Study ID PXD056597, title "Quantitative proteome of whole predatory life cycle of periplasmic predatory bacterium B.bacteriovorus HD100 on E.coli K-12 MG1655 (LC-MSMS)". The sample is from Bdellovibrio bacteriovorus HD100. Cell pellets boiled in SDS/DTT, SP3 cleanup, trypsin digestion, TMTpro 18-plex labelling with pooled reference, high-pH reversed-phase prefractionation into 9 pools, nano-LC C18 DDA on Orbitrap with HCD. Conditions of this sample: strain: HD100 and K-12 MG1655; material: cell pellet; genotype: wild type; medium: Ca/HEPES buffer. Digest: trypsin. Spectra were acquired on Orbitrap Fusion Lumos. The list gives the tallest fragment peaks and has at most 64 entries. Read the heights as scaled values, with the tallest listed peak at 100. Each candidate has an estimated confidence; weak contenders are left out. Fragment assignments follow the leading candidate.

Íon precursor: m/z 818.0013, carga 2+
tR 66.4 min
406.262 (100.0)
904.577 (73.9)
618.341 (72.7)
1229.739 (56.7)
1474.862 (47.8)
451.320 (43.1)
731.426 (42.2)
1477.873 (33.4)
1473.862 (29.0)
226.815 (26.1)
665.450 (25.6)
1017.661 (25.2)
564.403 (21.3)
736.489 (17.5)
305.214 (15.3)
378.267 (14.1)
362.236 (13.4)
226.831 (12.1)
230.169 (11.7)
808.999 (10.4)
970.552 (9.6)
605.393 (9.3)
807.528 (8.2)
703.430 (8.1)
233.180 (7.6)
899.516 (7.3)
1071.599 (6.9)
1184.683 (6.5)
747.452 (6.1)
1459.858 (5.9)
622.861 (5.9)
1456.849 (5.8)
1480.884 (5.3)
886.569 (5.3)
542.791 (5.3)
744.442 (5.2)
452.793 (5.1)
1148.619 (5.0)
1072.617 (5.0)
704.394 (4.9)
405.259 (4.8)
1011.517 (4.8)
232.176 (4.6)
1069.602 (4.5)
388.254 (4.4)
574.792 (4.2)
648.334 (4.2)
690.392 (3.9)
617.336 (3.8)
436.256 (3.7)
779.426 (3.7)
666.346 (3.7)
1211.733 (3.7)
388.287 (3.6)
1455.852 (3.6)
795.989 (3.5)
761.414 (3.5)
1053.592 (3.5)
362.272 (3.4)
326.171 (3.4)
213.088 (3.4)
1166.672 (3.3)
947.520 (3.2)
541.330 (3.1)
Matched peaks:
ion	m/z
y1	451.320
y2	564.403
y3	665.450
y4	736.489
y5	807.528
y6	904.577
y6++	452.793
y7	1017.661
y9	1229.739
b1	406.262
b3	618.341
b4	731.426
b6	899.516
b7	970.552
b8	1071.599
b9	1184.683
y6-H2O	886.569
y9-H2O	1211.733
b8-H2O	1053.592
b9-H2O	1166.672
a1	378.267
a4	703.430
parent-H2O++	808.999
internal PD	213.088
internal PDL	326.171
tag ion	305.214
Call: [TMTpro]-TPDLPAATLK[TMTpro], 99%
Modifications: a TMTpro tag on the N-terminus and a TMTpro tag on K10 | Calculated monoisotopic mass: 1633.9900 Da | Precursor error: -1.2 ppm | Intensity explained: 65% | Cleavages seen: 8 of 9 | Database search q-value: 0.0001 | Precursor neutral mass: 1633.988 Da